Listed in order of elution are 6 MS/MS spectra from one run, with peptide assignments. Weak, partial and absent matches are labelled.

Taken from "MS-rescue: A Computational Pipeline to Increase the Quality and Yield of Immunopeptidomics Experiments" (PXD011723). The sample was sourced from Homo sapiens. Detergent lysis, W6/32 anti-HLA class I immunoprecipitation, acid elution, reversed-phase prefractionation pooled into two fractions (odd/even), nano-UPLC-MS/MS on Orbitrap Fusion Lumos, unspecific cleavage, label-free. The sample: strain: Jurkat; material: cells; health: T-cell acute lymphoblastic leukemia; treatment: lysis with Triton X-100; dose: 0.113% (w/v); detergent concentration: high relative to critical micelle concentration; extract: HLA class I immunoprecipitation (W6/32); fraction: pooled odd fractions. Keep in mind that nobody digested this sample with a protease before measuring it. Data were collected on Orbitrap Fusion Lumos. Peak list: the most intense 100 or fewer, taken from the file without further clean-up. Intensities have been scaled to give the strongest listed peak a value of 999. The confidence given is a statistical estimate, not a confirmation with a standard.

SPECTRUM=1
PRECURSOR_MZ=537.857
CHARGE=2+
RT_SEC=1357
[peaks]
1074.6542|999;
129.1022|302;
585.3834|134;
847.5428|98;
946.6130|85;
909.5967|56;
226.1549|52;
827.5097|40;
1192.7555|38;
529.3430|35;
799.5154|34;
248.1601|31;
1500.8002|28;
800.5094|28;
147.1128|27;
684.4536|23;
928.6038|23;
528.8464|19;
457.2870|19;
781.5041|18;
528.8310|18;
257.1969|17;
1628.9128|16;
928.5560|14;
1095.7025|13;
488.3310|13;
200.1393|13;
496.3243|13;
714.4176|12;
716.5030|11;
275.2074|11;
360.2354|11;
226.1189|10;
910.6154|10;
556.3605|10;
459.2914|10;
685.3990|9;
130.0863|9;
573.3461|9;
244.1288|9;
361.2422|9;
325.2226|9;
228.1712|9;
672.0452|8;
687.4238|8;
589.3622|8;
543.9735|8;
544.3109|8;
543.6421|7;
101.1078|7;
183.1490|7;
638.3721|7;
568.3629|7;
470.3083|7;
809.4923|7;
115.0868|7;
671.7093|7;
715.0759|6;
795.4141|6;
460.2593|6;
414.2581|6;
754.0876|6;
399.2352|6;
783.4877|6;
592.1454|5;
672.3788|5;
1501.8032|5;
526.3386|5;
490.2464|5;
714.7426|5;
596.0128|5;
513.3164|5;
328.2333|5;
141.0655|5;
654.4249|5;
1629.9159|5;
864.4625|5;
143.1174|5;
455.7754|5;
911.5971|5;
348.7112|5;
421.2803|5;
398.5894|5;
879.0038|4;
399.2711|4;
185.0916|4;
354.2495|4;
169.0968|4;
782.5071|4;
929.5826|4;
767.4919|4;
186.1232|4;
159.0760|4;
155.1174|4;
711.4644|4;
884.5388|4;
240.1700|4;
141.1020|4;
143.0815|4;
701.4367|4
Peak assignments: 147.1128 -> y1 +K, 275.2074 -> y2 +K, 716.5030 -> y6, 847.5428 -> y7 +M, 946.6130 -> y8 +V, 228.1712 -> b2 +KV, 460.2593 -> b4 +MT, 687.4238 -> b6 +KV, 928.6038 -> b8 +IK, 129.1022 -> y1-H2O, 130.0863 -> y1-NH3, 257.1969 -> y2-H2O, 929.5826 -> y8-NH3, 101.1078 -> a1, 528.8464 -> prec-H2O++, 529.3430 -> prec-NH3++
Leading candidate: KVMTKVIKK
Estimated probability: 90%
Runners-up: -
Modified residues: none; Molecular formula: C49H95N13O11S; Intensity explained: 25%; Protein's organism: Homo sapiens; Measured neutral mass: 1073.699 Da

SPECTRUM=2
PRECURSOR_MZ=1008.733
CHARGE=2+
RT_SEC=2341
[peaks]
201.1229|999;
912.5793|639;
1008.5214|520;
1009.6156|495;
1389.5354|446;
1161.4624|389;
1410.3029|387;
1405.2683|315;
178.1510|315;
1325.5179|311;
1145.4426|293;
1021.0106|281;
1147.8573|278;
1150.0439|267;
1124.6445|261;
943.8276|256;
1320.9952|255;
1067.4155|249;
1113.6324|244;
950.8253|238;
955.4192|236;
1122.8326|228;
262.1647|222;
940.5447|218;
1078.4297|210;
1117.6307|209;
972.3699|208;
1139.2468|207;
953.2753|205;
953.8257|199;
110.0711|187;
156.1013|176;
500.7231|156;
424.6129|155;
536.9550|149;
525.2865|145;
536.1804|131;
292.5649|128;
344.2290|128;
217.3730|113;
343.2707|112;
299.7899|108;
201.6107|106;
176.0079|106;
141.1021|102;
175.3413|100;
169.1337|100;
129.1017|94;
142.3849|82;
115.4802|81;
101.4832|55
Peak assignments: none made
Leading candidate: unknown
Measured neutral mass: 2015.451 Da

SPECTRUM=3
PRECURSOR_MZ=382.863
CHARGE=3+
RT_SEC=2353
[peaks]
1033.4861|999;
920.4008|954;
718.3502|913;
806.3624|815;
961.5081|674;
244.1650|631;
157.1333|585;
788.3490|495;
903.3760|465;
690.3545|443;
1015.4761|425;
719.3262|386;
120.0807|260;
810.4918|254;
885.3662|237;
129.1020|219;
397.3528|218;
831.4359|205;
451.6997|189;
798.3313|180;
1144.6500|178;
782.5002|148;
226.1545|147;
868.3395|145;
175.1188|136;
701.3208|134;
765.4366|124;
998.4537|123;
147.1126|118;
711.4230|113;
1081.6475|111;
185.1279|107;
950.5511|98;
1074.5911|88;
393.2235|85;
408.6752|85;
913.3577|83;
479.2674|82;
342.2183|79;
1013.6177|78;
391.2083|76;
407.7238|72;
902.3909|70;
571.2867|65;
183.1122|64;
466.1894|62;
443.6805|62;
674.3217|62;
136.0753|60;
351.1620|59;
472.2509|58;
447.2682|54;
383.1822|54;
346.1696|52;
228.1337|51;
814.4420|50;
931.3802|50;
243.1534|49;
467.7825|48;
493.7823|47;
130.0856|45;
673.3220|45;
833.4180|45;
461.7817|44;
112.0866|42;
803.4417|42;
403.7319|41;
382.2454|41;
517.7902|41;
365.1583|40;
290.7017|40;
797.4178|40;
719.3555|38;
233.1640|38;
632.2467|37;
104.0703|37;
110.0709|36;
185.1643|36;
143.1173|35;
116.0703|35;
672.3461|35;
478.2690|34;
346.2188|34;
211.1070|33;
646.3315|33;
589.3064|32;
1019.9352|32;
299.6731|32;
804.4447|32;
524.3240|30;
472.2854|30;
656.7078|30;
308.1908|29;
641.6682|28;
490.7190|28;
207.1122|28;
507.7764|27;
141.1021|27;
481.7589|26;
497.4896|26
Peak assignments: none made
Leading candidate: not identified
Measured neutral mass: 1145.567 Da

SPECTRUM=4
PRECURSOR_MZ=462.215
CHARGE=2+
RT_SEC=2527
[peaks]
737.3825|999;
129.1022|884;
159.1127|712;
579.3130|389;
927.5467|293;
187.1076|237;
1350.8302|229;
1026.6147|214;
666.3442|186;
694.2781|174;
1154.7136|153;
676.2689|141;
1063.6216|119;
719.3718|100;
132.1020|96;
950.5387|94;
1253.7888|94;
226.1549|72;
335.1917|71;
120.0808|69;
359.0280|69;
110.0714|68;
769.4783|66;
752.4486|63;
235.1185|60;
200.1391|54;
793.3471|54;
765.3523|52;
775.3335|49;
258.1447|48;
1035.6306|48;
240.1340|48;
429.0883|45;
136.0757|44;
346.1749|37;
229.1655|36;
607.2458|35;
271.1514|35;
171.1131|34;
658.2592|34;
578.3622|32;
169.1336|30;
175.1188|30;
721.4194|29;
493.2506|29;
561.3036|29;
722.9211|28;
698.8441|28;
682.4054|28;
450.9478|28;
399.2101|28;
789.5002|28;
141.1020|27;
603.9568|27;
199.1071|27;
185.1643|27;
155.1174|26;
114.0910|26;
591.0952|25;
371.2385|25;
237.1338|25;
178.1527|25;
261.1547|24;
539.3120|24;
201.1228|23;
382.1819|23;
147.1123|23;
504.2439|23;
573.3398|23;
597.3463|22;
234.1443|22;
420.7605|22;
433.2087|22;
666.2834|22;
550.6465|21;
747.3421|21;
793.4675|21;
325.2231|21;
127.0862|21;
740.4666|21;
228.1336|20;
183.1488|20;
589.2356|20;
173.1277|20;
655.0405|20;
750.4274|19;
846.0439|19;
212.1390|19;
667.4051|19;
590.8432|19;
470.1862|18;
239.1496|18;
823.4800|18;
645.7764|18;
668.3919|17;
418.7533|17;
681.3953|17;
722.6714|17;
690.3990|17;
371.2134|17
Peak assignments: none made
Leading candidate: unassigned
Measured neutral mass: 922.415 Da
Seems to contain ions of: SVASPFTSK (2+, m/z 462.25): 147.1123 -> y1, 187.1076 -> b2, 234.1443 -> y2, 258.1447 -> b3, 335.1917 -> y3, 579.3130 -> y5, 666.3442 -> y6, 737.3825 -> y7

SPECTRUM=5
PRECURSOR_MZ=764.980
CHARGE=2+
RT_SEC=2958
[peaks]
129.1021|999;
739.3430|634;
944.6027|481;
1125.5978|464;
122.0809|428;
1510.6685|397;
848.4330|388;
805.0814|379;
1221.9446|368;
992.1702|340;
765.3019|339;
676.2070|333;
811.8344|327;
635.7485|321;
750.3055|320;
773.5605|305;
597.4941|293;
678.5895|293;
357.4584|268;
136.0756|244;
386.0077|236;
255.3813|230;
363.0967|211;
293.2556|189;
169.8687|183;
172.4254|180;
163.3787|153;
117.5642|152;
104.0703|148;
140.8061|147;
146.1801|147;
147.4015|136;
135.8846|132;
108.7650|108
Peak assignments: none made
Leading candidate: no reliable match
Measured neutral mass: 1527.945 Da

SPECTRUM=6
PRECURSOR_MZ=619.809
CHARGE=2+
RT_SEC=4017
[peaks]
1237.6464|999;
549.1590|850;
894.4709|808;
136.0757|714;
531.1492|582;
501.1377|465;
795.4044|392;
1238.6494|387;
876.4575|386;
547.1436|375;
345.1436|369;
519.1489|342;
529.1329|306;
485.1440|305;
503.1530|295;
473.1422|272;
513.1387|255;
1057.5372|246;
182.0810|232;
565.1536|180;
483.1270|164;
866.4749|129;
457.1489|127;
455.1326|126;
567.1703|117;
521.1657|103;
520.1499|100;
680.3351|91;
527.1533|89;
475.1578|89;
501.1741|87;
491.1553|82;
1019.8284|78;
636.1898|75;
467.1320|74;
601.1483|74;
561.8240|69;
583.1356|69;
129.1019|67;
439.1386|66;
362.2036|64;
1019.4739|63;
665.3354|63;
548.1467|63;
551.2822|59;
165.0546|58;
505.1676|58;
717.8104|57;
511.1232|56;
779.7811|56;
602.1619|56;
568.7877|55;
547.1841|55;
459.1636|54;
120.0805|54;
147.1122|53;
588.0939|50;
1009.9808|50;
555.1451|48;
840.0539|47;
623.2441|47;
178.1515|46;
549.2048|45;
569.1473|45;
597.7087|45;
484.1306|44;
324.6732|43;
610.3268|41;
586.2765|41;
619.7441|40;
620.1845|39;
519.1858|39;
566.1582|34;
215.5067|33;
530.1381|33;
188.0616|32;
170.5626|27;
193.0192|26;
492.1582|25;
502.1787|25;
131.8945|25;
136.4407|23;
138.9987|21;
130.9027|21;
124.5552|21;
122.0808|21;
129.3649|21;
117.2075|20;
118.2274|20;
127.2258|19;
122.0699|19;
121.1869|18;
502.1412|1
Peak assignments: 182.0810 -> y1 +Y, 345.1436 -> y2 +Y, 551.2822 -> b5, 324.6732 -> b6++ +P, 795.4044 -> b7 +F, 894.4709 -> b8 +V, 1057.5372 -> b9 +Y, 876.4575 -> b8-H2O, 866.4749 -> a8, 120.0805 -> Imm-F, 136.0757 -> Imm-Y
Leading candidate: KTYTGPFVYY
Estimated probability: 90%
Runners-up: -
Modified residues: none; Molecular formula: C62H83N11O16; Intensity explained: 27%; Protein's organism: Homo sapiens; Measured neutral mass: 1237.603 Da